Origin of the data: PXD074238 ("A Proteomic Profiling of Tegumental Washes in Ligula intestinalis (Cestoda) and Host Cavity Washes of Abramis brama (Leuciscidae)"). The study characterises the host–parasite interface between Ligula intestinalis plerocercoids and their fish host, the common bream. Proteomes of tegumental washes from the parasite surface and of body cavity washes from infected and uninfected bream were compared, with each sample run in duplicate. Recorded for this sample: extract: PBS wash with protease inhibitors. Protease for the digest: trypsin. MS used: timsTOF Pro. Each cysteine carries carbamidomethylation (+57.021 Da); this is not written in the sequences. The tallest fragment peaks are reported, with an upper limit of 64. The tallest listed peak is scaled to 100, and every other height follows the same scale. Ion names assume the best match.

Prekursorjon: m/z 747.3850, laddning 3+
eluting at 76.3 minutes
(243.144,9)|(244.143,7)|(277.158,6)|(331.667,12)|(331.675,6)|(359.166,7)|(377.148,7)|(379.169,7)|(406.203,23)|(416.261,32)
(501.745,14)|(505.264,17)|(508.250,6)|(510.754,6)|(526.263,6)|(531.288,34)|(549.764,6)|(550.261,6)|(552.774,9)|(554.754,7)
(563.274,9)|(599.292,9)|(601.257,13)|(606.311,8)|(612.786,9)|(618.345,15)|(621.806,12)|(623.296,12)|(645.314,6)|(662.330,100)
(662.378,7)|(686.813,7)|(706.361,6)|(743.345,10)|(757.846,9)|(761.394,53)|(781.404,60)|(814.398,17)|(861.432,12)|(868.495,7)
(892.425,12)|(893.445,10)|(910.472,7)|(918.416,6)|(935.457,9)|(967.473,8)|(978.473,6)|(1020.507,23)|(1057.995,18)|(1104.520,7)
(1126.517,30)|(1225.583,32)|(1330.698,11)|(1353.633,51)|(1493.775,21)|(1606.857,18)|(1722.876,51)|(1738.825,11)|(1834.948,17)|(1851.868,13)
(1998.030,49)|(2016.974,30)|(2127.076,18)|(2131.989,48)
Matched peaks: y6+ 781.40; y7+ 967.47; y8+ 1104.52; y8++ 552.77; y10+ 1330.70; y11+ 1493.78; y12+ 1606.86; y13++ 861.43; y14+ 1834.95; y15+ 1998.03; y16+ 2127.08; b3+ 406.20; b7+ 910.47; int YLDL 505.26
Proposed sequence: LEYLDLYLIHWPYAFQR - 0.99
Modified residues: none; Chemical formula: C111H154N24O26; Theoretical neutral mass: 2239.1466 Da; Precursor mass error: -6.0 ppm; Cleavages seen: 10 of 16; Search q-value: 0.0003; Measured neutral mass: 2239.133 Da; Order not shown by the fragments: P12-R17